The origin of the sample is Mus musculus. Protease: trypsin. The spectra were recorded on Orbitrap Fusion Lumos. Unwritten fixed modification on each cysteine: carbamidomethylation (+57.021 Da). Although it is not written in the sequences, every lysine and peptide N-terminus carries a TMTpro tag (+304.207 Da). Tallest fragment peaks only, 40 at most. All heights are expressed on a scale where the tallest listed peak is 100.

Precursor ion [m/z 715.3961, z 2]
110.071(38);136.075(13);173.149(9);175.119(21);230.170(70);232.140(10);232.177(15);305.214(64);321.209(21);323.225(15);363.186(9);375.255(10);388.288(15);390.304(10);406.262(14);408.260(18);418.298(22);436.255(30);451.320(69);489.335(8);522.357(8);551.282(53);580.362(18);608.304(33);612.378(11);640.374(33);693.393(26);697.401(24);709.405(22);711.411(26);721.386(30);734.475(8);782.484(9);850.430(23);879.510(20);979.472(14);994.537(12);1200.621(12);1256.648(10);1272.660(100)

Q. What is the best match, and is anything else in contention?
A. MDGIEEK [99%]

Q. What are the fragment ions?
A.
305.214	intact tag
408.260	a1
436.255	b1
451.320	y1
551.282	b2
580.362	y2
608.304	b3
693.393	a4
709.405	y3
721.386	b4
850.430	b5
879.510	y5
979.472	b6
994.537	y6

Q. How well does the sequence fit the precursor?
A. Taking 715.3963 as the calculated m/z, the error equals -0.2 ppm.

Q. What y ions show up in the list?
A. y1, y2, y3, y5 and y6.